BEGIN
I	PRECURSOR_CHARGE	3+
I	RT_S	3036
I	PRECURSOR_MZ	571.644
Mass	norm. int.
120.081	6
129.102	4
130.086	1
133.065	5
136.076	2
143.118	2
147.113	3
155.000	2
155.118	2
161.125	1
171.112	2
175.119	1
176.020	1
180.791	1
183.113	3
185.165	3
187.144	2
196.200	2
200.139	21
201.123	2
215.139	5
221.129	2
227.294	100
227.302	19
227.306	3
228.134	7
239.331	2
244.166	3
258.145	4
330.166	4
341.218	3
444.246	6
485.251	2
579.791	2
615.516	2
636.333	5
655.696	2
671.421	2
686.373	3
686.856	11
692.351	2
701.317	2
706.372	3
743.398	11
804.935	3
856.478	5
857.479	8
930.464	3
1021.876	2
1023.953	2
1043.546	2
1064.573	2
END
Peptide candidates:
  NLITLDLSHNGLSSTK [firm]
Formula: C73H125N21O26
Explained intensity: 28%
Taxon: Homo sapiens
Observed mass: 1711.910 Da
Assigned peaks: 147.113 (y1), 706.372 (y7), 930.464 (y9), 1043.546 (y10), 579.791 (y11^2+), 636.333 (y12^2+), 686.856 (y13^2+), 743.398 (y14^2+), 228.134 (b2), 341.218 (b3), 129.102 (y1-18), 130.086 (y1-17), 200.139 (a2), 258.145 (internal GLS), 330.166 (internal TLD)

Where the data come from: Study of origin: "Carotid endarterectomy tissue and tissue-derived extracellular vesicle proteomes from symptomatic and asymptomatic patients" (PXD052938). Material from Homo sapiens was analysed. Proteolytic enzyme: trypsin. Instrument: Orbitrap Exploris 480 (fragmentation by HCD).